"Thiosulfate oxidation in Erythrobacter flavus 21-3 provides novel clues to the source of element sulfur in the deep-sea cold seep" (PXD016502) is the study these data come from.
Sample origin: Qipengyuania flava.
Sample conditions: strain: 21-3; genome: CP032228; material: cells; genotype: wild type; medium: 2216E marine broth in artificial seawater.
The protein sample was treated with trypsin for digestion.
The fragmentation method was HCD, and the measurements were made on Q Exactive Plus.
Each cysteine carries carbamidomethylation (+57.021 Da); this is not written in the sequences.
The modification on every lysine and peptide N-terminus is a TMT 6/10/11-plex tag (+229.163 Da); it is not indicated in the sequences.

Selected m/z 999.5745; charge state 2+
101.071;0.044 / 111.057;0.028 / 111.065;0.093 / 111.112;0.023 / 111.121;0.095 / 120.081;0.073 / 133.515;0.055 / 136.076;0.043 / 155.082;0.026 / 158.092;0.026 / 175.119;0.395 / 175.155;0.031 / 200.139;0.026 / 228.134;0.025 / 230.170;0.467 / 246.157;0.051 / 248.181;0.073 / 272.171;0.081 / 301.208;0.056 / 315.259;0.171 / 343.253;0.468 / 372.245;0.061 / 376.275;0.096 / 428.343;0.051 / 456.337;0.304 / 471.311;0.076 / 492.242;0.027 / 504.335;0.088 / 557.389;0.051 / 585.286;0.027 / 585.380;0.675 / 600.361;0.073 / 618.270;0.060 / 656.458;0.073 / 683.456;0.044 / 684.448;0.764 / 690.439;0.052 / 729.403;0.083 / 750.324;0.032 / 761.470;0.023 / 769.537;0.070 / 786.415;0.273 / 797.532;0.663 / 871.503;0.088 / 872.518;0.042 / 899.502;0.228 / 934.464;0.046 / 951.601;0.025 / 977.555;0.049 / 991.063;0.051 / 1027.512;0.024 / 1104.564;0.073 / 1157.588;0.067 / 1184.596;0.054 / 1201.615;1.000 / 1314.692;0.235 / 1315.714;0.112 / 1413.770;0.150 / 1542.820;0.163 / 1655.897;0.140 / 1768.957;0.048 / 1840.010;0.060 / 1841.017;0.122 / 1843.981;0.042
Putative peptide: LIEVIPGLATAQATTDR (0.99)
Elemental formula: C85[13C]4H153N22[15N]O28; Calculated monoisotopic mass: 1997.1360 Da; Precursor mass error: -0.8 ppm; Matched intensity: 69%; Order not shown by the fragments: A9-A13, T14-D16
Matched peaks: 175.119 [y(1)] | 492.242 [y(4)] | 934.464 [y(9)] | 1104.564 [y(11)] | 1201.615 [y(12)] | 1314.692 [y(13)] | 1413.770 [y(14)] | 1542.820 [y(15)] | 1655.897 [y(16)] | 343.253 [b(1)] | 456.337 [b(2)] | 585.380 [b(3)] | 684.448 [b(4)] | 797.532 [b(5)] | 951.601 [b(7)] | 158.092 [y(1)-NH3] | 1184.596 [y(12)-NH3] | 315.259 [a(1)] | 428.343 [a(2)] | 557.389 [a(3)] | 769.537 [a(5)] | 991.063 [precursor-NH3^2+] | 155.082 [PG internal] | 101.071 [immonium Q] | 230.170 [cleaved tag]